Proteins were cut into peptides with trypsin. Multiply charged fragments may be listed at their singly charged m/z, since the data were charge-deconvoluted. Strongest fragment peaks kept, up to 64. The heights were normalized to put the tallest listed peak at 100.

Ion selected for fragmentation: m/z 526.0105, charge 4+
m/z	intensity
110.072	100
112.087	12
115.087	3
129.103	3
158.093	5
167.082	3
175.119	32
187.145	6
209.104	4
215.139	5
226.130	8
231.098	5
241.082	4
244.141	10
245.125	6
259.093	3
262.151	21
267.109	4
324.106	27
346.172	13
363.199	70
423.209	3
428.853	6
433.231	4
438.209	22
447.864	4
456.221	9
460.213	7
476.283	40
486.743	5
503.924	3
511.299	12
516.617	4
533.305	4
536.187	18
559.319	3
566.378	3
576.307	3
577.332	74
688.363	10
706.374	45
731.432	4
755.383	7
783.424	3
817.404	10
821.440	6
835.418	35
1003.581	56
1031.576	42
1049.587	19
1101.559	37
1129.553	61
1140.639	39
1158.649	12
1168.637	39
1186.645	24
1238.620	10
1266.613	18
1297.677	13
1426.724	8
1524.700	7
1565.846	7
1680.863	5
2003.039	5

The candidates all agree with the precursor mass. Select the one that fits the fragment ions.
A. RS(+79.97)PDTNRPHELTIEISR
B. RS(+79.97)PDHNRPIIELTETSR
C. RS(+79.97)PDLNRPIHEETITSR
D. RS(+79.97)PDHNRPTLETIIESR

RS(+79.97)PDLNRPIHEETITSR, candidate C. Number of matched b and y ions: 7 for A, 12 for B, 17 for C and 8 for D.

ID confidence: secure, 99%
Explained peaks: imm H at 110.07, y5 at 577.33, y3 at 363.20, b9 at 1129.55, y6 at 706.37, b9-H3PO4 at 1031.58, y4 at 476.28, b10-H3PO4 at 1168.64, a9 at 1101.56, y7 at 835.42, y1 at 175.12, b2 at 324.11, b4-H3PO4 at 438.21, y2 at 262.15, b10 at 1266.61, b4 at 536.19, y3-NH3 at 346.17, b11-H3PO4 at 1297.68, imm R-NH3 at 112.09, y2-H2O at 244.14, y6-H2O at 688.36, y7-H2O at 817.40, a10 at 1238.62, b12-H3PO4 at 1426.72, b2-H3PO4 at 226.13, b12 at 1524.70, y13 at 1565.85, b7++ at 460.21, y2-NH3 at 245.13, int. TI-CO at 187.15, b7-H3PO4 at 821.44, y1-NH3 at 158.09, y8++ at 486.74, int. ET at 231.10, int. TI at 215.14, y14 at 1680.86, int. EE-H2O at 241.08, int. HE at 267.11, int. EE at 259.09, y5-H2O at 559.32, y13++ at 783.42